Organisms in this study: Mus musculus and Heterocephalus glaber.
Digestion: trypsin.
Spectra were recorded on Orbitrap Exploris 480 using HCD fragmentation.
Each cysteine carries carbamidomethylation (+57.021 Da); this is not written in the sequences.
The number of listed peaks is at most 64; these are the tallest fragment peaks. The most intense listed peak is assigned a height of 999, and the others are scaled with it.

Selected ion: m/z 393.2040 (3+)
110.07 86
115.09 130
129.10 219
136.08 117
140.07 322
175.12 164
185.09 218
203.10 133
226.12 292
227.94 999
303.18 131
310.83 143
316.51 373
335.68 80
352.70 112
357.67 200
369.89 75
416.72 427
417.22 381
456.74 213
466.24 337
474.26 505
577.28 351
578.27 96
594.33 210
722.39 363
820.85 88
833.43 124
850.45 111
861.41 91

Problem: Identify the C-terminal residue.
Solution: The residue is arginine (R).

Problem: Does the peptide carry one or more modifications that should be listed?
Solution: None.

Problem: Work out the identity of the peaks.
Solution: 136.08 is imm Y | 175.12 is y1 | 203.10 is a2 | 303.18 is y2 | 316.51 is y7 3+ | 417.22 is y6-NH3 2+ | 466.24 is y3 | 474.26 is y7 2+ | 594.33 is y4 | 722.39 is y5 | 833.43 is y6-NH3 | 850.45 is y6

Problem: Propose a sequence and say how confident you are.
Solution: ETPQQKYQR [very high, 99%]